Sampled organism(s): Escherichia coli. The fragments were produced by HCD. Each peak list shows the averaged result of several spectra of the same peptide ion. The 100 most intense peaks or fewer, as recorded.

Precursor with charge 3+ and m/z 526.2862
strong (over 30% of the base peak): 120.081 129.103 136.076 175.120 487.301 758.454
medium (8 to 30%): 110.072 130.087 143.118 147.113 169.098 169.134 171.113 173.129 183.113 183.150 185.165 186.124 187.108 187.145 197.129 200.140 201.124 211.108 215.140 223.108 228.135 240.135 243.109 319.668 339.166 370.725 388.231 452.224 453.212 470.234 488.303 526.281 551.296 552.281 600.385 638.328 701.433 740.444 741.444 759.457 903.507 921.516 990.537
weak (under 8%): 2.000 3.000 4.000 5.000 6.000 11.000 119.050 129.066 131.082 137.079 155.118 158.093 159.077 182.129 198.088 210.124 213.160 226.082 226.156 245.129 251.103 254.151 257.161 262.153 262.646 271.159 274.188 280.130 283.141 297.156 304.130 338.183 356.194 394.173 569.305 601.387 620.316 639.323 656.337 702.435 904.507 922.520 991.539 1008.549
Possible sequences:
* QVQNVSYGTIVNVR [99%]
From protein: Outer membrane lipoprotein SlyB (slyB, P0A905)
Location: 36-49
Organism: Escherichia coli
Residues whose order the peaks leave open: Q1-V2
Assigned peaks: 175.120 y1 +R | 274.188 y2 +V | 388.231 y3 +N | 487.301 y4 +V | 600.385 y5 +I | 701.433 y6 +T | 758.454 y7 +G | 921.516 y8 +Y | 1008.549 y9 +S | 228.135 b2 +QV | 356.194 b3 +Q | 470.234 b4 +N | 569.305 b5 +V | 656.337 b6 +S | 158.093 y1-NH3 | 257.161 y2-NH3 | 740.444 y7-H2O | 370.725 y7-H2O²⁺ | 903.507 y8-H2O | 990.537 y9-H2O | 210.124 b2-H2O | 211.108 b2-NH3 | 338.183 b3-H2O | 339.166 b3-NH3 | 452.224 b4-H2O | 453.212 b4-NH3 | 551.296 b5-H2O | 552.281 b5-NH3 | 638.328 b6-H2O | 200.140 a2 | 526.281 precursor³⁺ | 131.082 int GT-CO | 159.077 int GT | 169.098 int VS-H2O | 185.165 int IV-CO | 187.108 int VS | 187.145 int TI-CO | 197.129 int TI-H2O | 213.160 int IV | 215.140 int TI | 223.108 int SY-CO | 243.109 int QN | 251.103 int SY | 136.076 Imm-Y | 137.079 Imm-Y 13C | 488.303 y4 13C | 601.387 y5 13C | 639.323 b6-H2O 13C | 702.435 y6 13C | 741.444 y7-H2O 13C | 759.457 y7 13C | 904.507 y8-H2O 13C | 922.520 y8 13C | 991.539 y9-H2O 13C